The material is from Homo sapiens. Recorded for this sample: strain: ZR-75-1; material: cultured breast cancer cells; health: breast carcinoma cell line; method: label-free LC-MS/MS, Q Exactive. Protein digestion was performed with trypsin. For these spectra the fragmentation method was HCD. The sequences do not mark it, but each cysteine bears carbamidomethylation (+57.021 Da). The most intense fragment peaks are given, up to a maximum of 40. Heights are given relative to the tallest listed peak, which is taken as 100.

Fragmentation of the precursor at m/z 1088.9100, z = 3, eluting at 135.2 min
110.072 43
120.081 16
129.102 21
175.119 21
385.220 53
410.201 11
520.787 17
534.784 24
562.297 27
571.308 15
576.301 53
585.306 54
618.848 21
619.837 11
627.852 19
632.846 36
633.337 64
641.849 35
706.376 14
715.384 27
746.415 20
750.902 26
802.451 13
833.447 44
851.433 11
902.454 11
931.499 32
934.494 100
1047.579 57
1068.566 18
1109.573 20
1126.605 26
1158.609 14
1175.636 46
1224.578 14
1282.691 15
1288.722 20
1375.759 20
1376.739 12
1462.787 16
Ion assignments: y1 175.119, y5 562.297, y6 633.337, y7 746.415, y8 833.447, y9 934.494, y10 1047.579, y11 1175.636, y12 1288.722, y13 1375.759, y14 1462.787, b3 385.220, b7 802.451, b8 931.499, b9 1068.566, b9++ 534.784, b10++ 585.306, b11 1282.691, b11++ 641.849, b12++ 715.384, b13++ 750.902, b15++ 851.433, b20++ 1109.573, y11-NH3 1158.609, b10-H2O++ 576.301, b11-H2O++ 632.846, b12-H2O++ 706.376, imm H 110.072, imm F 120.081
Plausible peptides:
#1 RLDKFAAEHTIFASNTSSLQITSIANATTR (0.99)
Chemical formula: C141H230N42O47
Calculated monoisotopic mass: 3263.6899 Da
Species: Homo sapiens
Residues the ladder does not order: R1-D3, K4-A7, S14-N15, N26-T29